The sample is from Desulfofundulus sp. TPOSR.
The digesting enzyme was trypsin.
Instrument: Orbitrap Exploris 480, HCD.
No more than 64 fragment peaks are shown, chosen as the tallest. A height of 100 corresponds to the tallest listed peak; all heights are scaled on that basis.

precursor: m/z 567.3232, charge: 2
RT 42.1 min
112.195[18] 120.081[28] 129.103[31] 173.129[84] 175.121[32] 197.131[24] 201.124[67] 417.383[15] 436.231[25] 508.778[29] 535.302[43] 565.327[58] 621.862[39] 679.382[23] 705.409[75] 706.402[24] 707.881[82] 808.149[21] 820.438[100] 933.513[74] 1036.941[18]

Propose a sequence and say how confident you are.
SLLDGLVFGGR
Match confidence: 0.99

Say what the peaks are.
820.44: y_8, 173.13: a_2, 705.41: y_7, 933.51: y_9, 201.12: b_2, 535.30: y_5, 175.12: y_1, 120.08: immonium F, 436.23: y_4

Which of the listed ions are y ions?
y1, y4, y5, y7, y8 and y9.

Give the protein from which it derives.
L-aspartate oxidase (nadB, A0A6N7IV05, Desulfofundulus thermobenzoicus), residues 391 to 401; it is shared, with other genes numbering 1.

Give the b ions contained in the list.
b2.